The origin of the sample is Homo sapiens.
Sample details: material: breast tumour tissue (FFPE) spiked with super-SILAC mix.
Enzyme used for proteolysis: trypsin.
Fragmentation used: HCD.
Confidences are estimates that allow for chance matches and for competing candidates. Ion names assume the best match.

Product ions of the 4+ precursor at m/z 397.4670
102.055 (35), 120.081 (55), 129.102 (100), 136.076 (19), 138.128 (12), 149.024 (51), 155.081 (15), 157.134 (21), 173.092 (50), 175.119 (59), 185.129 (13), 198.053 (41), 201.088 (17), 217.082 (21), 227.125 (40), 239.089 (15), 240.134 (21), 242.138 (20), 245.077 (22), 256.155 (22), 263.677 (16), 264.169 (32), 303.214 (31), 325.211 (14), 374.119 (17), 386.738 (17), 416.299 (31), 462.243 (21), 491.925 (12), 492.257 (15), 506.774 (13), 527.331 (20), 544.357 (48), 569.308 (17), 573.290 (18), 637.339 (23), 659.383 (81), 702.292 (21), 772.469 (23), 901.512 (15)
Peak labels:
- 175.119: y1
- 303.214: y2
- 416.299: y3
- 544.357: y4
- 659.383: y5
- 772.469: y6
- 386.738: y6++
- 901.512: y7
- 573.290: y9++
- 637.339: y10++
- 491.925: y12+++
- 185.129: b2
- 527.331: y4-NH3
- 264.169: y4-NH3++
- 506.774: y8-H2O++
- 157.134: a2
- 173.092: int. AE-CO
- 201.088: int. AE
- 217.082: int. DE-CO
- 245.077: int. DE
- 374.119: int. DEE
- 102.055: imm. E
- 492.257: y12+++ iso1
Ranked matches:
- IAEKDEELDQLKR - 50%
- IAEKDEEIDQLKR - 50%
These differ only by I and L, which have the same mass.
Measured neutral mass: 1585.839 Da